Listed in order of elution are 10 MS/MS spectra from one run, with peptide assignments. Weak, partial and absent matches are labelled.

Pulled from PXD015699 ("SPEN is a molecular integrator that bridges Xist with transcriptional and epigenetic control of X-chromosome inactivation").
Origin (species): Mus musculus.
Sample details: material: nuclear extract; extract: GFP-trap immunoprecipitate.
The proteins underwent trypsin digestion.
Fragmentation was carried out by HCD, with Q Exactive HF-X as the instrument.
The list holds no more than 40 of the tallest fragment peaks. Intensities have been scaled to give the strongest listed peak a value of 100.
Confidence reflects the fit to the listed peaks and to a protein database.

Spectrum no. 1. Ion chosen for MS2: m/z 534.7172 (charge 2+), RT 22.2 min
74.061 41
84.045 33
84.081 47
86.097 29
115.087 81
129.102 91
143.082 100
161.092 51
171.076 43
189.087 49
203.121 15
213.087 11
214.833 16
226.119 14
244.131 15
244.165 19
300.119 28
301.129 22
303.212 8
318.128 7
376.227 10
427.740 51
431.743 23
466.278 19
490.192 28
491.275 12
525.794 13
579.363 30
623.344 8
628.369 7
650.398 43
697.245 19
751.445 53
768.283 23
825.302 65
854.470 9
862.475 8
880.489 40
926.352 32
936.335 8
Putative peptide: AATGACM[Oxidation]T[Dehydrated]CNK 35%
Fragment ions: 74.061 immonium T; 84.081 immonium K-NH3; 115.087 a2; 129.102 y1-H2O; 143.082 b2; 226.119 b3-H2O; 244.131 b3; 490.192 y10-H2O²⁺; 697.245 y6; 768.283 y7; 825.302 y8; 926.352 y9

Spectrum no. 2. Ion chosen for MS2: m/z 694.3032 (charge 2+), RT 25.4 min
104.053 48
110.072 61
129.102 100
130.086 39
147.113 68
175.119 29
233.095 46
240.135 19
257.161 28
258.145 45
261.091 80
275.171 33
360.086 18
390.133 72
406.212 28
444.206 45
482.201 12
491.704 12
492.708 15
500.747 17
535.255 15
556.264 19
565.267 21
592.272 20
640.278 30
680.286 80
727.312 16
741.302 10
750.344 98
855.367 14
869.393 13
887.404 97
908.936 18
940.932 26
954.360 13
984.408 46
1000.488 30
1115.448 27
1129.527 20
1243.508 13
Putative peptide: M[Oxidation]E[Dehydrated]ELHSQEMQK 85%
Modified residues: oxidation on M1 and dehydration on E2
Elemental formula: C56H90N16O21S2
Mass error: +0.8 ppm
From protein: Splicing factor, proline- and glutamine-rich (Sfpq, Q8VIJ6)
Order not shown by the fragments: M1-E2, S6-Q7
Fragment ions: 104.053 immonium M; 110.072 immonium H; 129.102 y1-H2O; 130.086 y1-NH3; 147.113 y1; 233.095 int. EM-CO; 257.161 y2-H2O; 258.145 y2-NH3; 261.091 int. EM; 275.171 y2; 406.212 y3; 444.206 y7²⁺; 482.201 int. HSQE; 491.704 b8²⁺; 500.747 y8²⁺; 535.255 y4; 556.264 y9-H2O²⁺; 565.267 y9²⁺; 750.344 y6; 869.393 y7-H2O; 887.404 y7; 1000.488 y8; 1129.527 y9

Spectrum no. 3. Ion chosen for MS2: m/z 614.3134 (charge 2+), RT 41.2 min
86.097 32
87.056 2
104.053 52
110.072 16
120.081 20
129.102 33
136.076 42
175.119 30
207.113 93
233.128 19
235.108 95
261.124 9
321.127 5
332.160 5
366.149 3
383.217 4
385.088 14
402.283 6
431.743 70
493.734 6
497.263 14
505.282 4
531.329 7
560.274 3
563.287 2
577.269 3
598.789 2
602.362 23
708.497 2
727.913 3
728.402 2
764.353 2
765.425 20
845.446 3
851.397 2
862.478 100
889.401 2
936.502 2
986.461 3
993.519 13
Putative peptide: AYMPYAEVKR 99%
Modified residues: none
Elemental formula: C56H86N14O15S
Mass error: +0.4 ppm
From protein: Nuclear receptor co-repressor 1 (Ncor1, Q3UV08)
Cleavage: one end was not made by the enzyme
Order not shown by the fragments: A1-Y2, V8-K9
Fragment ions: 104.053 immonium M; 136.076 immonium Y; 175.119 y1; 207.113 a2; 233.128 int. PY-CO; 235.108 b2; 261.124 int. PY; 332.160 int. PYA; 366.149 b3; 383.217 y6²⁺; 402.283 y3; 431.743 y7²⁺; 497.263 y8²⁺; 531.329 y4; 560.274 int. PYAEV; 602.362 y5; 765.425 y6; 845.446 y7-NH3; 862.478 y7; 993.519 y8

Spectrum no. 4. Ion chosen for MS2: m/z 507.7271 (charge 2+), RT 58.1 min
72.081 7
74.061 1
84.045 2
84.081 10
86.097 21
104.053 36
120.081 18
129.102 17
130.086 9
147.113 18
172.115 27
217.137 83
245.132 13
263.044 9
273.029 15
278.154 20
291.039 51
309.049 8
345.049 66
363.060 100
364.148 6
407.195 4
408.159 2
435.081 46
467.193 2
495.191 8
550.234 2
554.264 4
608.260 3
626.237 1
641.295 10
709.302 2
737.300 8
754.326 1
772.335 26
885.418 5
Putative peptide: MIM[Oxidation]S[Dehydrated]FEMK 60%; M[Oxidation]IMS[Dehydrated]FEMK 10%
Fragment ions (first sequence): 84.045 immonium E-H2O; 84.081 immonium K-NH3; 86.097 immonium L/I; 104.053 immonium M; 120.081 immonium F; 129.102 y1-H2O; 130.086 y1-NH3; 147.113 y1; 217.137 a2; 245.132 b2; 278.154 y2; 407.195 y3; 408.159 int. FEM; 554.264 y4; 608.260 b5; 709.302 a6; 737.300 b6

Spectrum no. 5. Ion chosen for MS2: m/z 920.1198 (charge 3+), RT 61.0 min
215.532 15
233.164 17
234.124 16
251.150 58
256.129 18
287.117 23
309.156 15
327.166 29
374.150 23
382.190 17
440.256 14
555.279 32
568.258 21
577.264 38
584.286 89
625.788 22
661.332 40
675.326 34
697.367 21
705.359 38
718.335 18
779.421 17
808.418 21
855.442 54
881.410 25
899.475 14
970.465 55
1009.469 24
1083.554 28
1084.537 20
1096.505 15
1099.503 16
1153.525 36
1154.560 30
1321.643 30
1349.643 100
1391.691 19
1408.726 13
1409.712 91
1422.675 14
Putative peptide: LHMAQHYQSGPVPGTAIN[Deamidated]GTLPLSHM 99%
Modified residues: deamidation on N18
Elemental formula: C121H188N34O36S2
Mass error: +0.3 ppm
From protein: SRY (sex determining region Y)-box 2 (Sox2, Q60I23)
Order not shown by the fragments: L1-H2, A4-Y7, P13-A16, G19-T20, P22-L23, H25-M26
Fragment ions: 251.150 b2; 256.129 int. PGT; 287.117 y2; 327.166 int. PGTA; 374.150 y3; 382.190 b3; 555.279 int. PGTAIN[Deamidated]; 568.258 b10-H2O²⁺; 577.264 b10²⁺; 584.286 y5; 625.788 b11²⁺; 675.326 b12²⁺; 697.367 y6; 705.359 y14²⁺; 855.442 y8; 881.410 b7; 970.465 y9; 1009.469 b8; 1083.554 y10; 1096.505 b9; 1153.525 b10; 1321.643 a12; 1349.643 b12; 1391.691 y14-H2O; 1409.712 y14

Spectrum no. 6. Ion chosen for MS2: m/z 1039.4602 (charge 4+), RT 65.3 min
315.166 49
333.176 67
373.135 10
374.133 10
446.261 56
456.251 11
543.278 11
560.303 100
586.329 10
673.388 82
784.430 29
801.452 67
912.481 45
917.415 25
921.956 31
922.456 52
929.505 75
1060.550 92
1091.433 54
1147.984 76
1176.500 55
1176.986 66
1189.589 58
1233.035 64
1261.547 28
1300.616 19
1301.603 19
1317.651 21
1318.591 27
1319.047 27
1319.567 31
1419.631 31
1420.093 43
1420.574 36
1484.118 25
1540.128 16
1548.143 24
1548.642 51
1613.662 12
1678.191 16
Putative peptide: not identified

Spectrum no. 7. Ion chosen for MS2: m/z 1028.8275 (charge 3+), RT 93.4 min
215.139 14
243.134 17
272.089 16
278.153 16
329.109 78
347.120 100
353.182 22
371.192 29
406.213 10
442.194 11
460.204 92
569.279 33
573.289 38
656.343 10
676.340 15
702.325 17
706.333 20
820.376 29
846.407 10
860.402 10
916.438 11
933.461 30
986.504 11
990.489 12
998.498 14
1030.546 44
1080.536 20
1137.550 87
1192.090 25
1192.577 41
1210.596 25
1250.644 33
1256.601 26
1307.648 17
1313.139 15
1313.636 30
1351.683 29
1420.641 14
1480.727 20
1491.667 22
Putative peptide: [Formyl]-SSSGLLEWDSKSDALETLGFLNHYQMK 90%
Modified residues: formylation on the N-terminus
Elemental formula: C136H206N34O46S
Mass error: +2.0 ppm
From protein: Heterogeneous nuclear ribonucleoprotein L (Hnrnpl, Q8R081)
Order not shown by the fragments: S2-G4, W8-D13, M26-K27
Fragment ions: 215.139 int. TL; 243.134 int. LE; 272.089 b3-H2O; 278.153 y2; 329.109 b4-H2O; 347.120 b4; 406.213 y3; 442.194 b5-H2O; 460.204 b5; 569.279 y4; 573.289 b6; 676.340 y11²⁺; 702.325 b7; 706.333 y5; 820.376 y6; 916.438 y7-NH3; 933.461 y7; 990.489 y26³⁺; 1080.536 y8; 1137.550 y9; 1192.090 y20²⁺; 1250.644 y10; 1256.601 y21²⁺; 1313.139 y22²⁺; 1313.636 y22²⁺ M+1; 1351.683 y11; 1420.641 b13; 1480.727 y12; 1491.667 b14

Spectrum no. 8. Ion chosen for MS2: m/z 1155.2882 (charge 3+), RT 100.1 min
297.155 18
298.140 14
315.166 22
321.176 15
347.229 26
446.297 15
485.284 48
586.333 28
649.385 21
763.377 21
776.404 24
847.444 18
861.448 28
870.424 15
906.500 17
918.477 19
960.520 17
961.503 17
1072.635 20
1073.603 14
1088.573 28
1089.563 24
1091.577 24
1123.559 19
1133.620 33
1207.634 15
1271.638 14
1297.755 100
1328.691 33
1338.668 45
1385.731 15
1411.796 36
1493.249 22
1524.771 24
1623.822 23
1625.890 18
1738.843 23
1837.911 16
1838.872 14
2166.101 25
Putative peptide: VFRELTDVQSYWVDVTLNPQTANLNLVLSK via the M+1 peak 90%
Modified residues: none
Elemental formula: C157H248N40O48
From protein: Tripartite motif-containing protein 6 (Trim6, Q8BGE7)
Order not shown by the fragments: V1-D7, S10-Y11, T16-L17, P19-Q20, T21-L26, L28-K30
Fragment ions: 297.155 int. VQS-H2O; 315.166 int. VQS; 347.229 y3; 446.297 y4; 649.385 y12²⁺; 861.448 b7; 960.520 b8; 1072.635 y10; 1088.573 b9; 1123.559 b19-NH3²⁺; 1297.755 y12; 1338.668 b11; 1411.796 y13; 1524.771 b12; 1623.822 b13; 1738.843 b14; 1837.911 b15; 2166.101 b18

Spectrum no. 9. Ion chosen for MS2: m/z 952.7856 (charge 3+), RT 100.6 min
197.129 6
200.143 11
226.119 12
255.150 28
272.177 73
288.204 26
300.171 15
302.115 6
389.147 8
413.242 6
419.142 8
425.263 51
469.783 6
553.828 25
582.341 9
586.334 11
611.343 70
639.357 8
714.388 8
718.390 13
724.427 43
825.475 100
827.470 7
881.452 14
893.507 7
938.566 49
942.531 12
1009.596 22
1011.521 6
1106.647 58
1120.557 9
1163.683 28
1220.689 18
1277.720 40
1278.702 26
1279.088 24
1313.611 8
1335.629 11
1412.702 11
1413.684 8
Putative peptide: WIGCLATDS[Dehydrated]DWM[Oxidation]VCGGGPALTLWHLR 25%; WIGCLATD[Dehydrated]SDWM[Oxidation]VCGGGPALTLWHLR 20%; WIGCLATDSD[Dehydrated]WM[Oxidation]VCGGGPALTLWHLR 20%; WIGCLAT[Dehydrated]DSDWM[Oxidation]VCGGGPALTLWHLR 20%
From protein: THO complex subunit 6 homolog (Thoc6, Q5U4D9)
Fragment ions (first sequence): 226.119 int. GPA; 272.177 a2; 288.204 y2; 300.171 b2; 302.115 int. DW; 413.242 y6²⁺; 425.263 y3; 469.783 y7²⁺; 553.828 y9²⁺; 582.341 y10²⁺; 611.343 y4; 639.357 y12²⁺; 724.427 y5; 825.475 y6; 938.566 y7; 1009.596 y8; 1106.647 y9; 1163.683 y10; 1220.689 y11; 1277.720 y12; 1279.088 y24²⁺; 1335.629 y25²⁺

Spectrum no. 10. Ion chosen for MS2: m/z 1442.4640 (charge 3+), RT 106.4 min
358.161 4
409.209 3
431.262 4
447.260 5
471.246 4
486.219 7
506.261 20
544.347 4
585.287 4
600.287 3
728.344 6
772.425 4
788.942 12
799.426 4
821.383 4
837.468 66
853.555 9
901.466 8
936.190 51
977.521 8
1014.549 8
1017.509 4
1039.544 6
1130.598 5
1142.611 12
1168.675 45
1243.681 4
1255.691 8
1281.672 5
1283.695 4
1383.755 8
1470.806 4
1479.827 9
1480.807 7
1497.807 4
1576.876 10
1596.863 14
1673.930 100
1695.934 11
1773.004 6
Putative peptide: VFLSPDLELQLQNVVQELDLEIVP[Oxidation]PPVDPSMPVILNIGK via the M+1 peak 90%
Modified residues: oxidation on P24
Elemental formula: C198H323N45O60S
From protein: ATP-dependent RNA helicase A (Dhx9, O70133)
Order not shown by the fragments: V1-S4, P5-L7, Q16-P24, P26-V27, P29-M31, P32-I34, N36-K39
Fragment ions: 358.161 int. DLE; 409.209 int. PPVD; 431.262 y4; 447.260 b4; 471.246 int. DLEL; 486.219 int. QELD; 506.261 int. PPVDP; 544.347 y5; 772.425 b7; 788.942 y15²⁺; 853.555 y8; 901.466 b8; 1014.549 b9; 1142.611 b10; 1168.675 y11; 1255.691 b11; 1283.695 y12; 1383.755 b12; 1479.827 y14; 1497.807 b13; 1576.876 y15; 1596.863 b14; 1695.934 b15